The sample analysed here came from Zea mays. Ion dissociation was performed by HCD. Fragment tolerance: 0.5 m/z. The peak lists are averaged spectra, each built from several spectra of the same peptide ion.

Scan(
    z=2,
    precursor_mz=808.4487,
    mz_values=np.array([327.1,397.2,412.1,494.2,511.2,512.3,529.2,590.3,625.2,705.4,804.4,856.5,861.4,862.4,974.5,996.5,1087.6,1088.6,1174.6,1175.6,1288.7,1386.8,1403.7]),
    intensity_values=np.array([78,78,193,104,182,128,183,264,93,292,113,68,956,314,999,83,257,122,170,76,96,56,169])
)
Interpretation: VLDNSIIGVDTQLTK
Probability: 99%
Next best: nothing close
Intensity explained: 86%
Cleavages seen: 9 of 14
Protein match: DNA-directed RNA polymerase subunit beta'' (rpoC2, P16025)
Residues: 832-846
Species: Zea mays
Labelled peaks:
ion	m/z
b5-H2O	511.2
b5	529.2
y5	590.3
b6-NH3	625.2
y6	705.4
y7	804.4
y8	861.4
y8 13C	862.4
y9	974.5
y10	1087.6
y10 13C	1088.6
y11	1174.6
y11 13C	1175.6
y12	1288.7
y13-NH3	1386.8
y13	1403.7